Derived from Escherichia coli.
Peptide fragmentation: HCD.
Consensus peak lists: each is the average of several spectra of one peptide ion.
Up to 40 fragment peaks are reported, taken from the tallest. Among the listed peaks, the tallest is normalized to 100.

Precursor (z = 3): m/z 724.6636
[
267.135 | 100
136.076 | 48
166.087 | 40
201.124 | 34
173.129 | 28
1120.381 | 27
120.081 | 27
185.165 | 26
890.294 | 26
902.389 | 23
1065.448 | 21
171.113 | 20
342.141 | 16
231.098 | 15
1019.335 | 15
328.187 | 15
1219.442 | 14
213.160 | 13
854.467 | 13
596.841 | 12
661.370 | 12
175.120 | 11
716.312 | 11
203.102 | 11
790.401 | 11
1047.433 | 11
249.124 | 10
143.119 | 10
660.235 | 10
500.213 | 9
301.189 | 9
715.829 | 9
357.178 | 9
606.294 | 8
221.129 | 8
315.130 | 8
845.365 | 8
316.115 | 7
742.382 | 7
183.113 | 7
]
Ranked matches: {"LVDVAQDLVVTEDDC[Carbamidomethyl]GTHEG": 0.99}
Modified residues: carbamidomethylation on C15
Explained intensity: 29%
Backbone bonds with an ion: 11 of 19
Protein match: DNA-directed RNA polymerase subunit beta' (rpoC, P0A8T7)
Location: 800-819
Species: Escherichia coli
Stretches of unproven order: L1-V2, V4-D7, G16-T17, H18-G20
Assigned peaks: 185.17: a(2), 213.16: b(2), 315.13: internal-AQD, 328.19: b(3), 342.14: y(3), 357.18: internal-QDL, 500.21: y(5), 660.24: y(6), 716.31: y(13)++, 854.47: b(8), 890.29: y(8), 1019.34: y(9), 1120.38: y(10), 1219.44: y(11)